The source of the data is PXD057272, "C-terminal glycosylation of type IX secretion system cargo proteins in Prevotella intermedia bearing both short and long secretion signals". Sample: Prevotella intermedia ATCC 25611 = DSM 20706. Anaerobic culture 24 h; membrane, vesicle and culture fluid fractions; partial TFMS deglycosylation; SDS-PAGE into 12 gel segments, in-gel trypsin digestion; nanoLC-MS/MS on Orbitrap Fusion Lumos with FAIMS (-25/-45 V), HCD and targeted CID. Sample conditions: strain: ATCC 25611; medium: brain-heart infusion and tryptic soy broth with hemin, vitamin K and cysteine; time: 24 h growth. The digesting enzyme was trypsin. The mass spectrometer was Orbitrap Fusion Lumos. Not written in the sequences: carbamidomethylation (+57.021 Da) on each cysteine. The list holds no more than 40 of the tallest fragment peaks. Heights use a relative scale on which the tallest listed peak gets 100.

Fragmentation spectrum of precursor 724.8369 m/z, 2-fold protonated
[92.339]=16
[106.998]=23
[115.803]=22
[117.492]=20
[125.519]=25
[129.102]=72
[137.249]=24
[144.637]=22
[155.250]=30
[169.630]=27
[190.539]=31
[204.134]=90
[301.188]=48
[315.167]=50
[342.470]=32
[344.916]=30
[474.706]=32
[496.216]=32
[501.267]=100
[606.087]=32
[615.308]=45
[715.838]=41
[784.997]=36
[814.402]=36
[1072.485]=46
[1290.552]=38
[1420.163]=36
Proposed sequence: M(+15.99)TKEEAQNPAEGK
Assignment confidence: very likely, 90%
Mods: oxidation on M1 | Calculated mass: 1447.6613 Da | Intensity explained: 50% | Backbone bonds with an ion: 5 of 12 | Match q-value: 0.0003 | Protein: Protein RecA (recA, A0A1P8JJU7) | Location: 1-13 | Protein's organism: Prevotella intermedia | Residues the ladder does not order: M1-K3, A6-Q7, P9-E11, G12-K13
Ions assigned: y5 at 501.267, y2 at 204.134, y1-H2O at 129.102, y3-H2O at 315.167, y10 at 1072.485, y6 at 615.308, p-H2O 2+ at 715.838, y8 at 814.402, b8 2+ at 474.706